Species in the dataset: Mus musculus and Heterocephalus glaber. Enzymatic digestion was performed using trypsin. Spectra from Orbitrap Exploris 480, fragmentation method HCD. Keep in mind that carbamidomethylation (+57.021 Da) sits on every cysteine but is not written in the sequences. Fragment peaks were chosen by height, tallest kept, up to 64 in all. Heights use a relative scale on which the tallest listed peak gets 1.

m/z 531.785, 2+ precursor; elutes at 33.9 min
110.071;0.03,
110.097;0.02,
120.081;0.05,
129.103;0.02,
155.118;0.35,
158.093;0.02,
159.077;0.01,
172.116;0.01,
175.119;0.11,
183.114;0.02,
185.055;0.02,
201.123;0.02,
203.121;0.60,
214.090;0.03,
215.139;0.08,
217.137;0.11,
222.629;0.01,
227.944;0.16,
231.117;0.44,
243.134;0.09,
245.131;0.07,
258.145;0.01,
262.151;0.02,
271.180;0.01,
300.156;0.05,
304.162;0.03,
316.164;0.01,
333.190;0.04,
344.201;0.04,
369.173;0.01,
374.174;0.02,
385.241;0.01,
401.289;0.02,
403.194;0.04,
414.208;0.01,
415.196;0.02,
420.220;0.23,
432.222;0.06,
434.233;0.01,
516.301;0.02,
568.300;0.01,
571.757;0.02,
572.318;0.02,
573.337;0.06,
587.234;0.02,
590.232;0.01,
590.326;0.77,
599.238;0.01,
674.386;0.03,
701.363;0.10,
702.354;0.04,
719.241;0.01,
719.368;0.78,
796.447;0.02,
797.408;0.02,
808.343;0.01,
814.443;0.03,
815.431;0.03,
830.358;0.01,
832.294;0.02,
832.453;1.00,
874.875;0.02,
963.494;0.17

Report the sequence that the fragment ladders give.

The 2+ precursor ion, m/z 531.785, has neutral mass 1061.555 Da.

Beginning at water plus a proton (19.018), read the y ions from the C-terminus:
y1 175.119: +156.101 = R
y2 262.151: +87.032 = S
y3 333.190: +71.039 = A
y4 420.220: +87.030 = S
y6 590.326: +170.106 = a gap that may be A + V, or G + L/I (this step gives no order)
y7 719.368: +129.042 = E
y8 832.453: +113.085 = L/I
y9 963.494: +131.041 = M
What remains between the final y ion and the whole peptide (MH+)? 99.07 = V

b ladder, read from the N-terminal end, beginning with a proton (1.007):
b2 231.117: +230.110 = a gap that may be E + T, or M + V (this step gives no order)
b3 344.201: +113.084 = L/I

Sequence with mass gaps: VMLE[170.106 Da]SASR. Any L could be I.

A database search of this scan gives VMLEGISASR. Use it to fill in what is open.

GI weighs 170.106, for the gap of 170.106.
Its calculated mass is 1061.554 Da, and the precursor gives 1061.555.

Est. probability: 0.99
Annotation: {"y1-NH3": 158.093, "internal SA": 159.077, "y1": 175.119, "internal IS-H2O": 183.114, "internal IS": 201.123, "a2": 203.121, "internal LE-CO": 215.139, "internal ML-CO": 217.137, "b2": 231.117, "internal LE": 243.134, "internal ML": 245.131, "internal GIS": 258.145, "y2": 262.151, "internal LEG": 300.156, "y3-NH3": 316.164, "y3": 333.190, "b3": 344.201, "internal MLE": 374.174, "y4-NH3": 403.194, "y4": 420.220, "y6-H2O": 572.318, "y6": 590.326, "y7-H2O": 701.363, "y7": 719.368, "y8-H2O": 814.443, "y8-NH3": 815.431, "y8": 832.453, "y9": 963.494}